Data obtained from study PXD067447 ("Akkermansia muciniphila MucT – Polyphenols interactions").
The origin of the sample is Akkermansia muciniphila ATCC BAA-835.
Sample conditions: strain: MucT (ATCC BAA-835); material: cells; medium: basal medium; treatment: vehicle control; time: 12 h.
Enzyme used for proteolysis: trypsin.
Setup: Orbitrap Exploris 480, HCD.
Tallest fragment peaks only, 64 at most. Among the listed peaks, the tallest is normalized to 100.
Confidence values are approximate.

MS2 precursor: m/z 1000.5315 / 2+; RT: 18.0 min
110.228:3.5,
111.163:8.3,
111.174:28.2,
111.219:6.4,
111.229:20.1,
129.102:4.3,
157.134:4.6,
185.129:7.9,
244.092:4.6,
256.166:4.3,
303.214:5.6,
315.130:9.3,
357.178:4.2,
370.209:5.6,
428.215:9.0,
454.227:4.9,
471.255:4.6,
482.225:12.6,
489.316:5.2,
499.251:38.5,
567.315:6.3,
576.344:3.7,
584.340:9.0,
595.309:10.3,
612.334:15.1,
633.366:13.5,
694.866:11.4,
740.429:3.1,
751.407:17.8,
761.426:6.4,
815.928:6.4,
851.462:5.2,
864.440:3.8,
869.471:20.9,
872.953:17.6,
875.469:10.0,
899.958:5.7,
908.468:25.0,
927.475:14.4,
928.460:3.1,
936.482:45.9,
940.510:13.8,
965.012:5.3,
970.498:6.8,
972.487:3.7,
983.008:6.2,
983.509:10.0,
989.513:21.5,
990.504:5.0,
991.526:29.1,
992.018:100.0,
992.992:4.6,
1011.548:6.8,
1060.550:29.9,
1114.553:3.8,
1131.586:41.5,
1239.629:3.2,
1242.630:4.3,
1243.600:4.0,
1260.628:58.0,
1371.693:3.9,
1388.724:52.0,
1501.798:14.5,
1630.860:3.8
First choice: ALANEIKEAANNQGSSVRK 99%
Formula: C82H142N28O30; From protein: Small ribosomal subunit protein uS7 (rpsG, B2UMU3); Location: 120-138; Measured neutral mass: 1999.048 Da; Order not shown by the fragments: S16-V17
Explained peaks: 303.21 [y2], 489.32 [y4], 576.34 [y5], 633.37 [y6], 761.43 [y7], 875.47 [y8], 989.51 [y9], 1060.55 [y10], 1131.59 [y11], 1260.63 [y12], 1388.72 [y13], 694.87 [y13++], 1501.80 [y14], 751.41 [y14++], 1630.86 [y15], 815.93 [y15++], 872.95 [y16++], 908.47 [y17++], 965.01 [y18++], 185.13 [b2], 256.17 [b3], 370.21 [b4], 499.25 [b5], 612.33 [b6], 740.43 [b7], 869.47 [b8], 940.51 [b9], 1011.55 [b10], 1239.63 [b12], 927.48 [b18++], 129.10 [y1-H2O], 972.49 [y9-NH3], 1114.55 [y11-NH3], 1243.60 [y12-NH3], 1371.69 [y13-NH3], 864.44 [y16-NH3++], 899.96 [y17-NH3++], 482.23 [b5-NH3], 595.31 [b6-NH3], 851.46 [b8-H2O], 157.13 [a2], 471.26 [a5], 584.34 [a6], 991.53 [precursor-H2O++], 992.02 [precursor-NH3++], 244.09 [int. NE], 315.13 [int. ANE], 357.18 [int. NEI], 428.22 [int. LANE]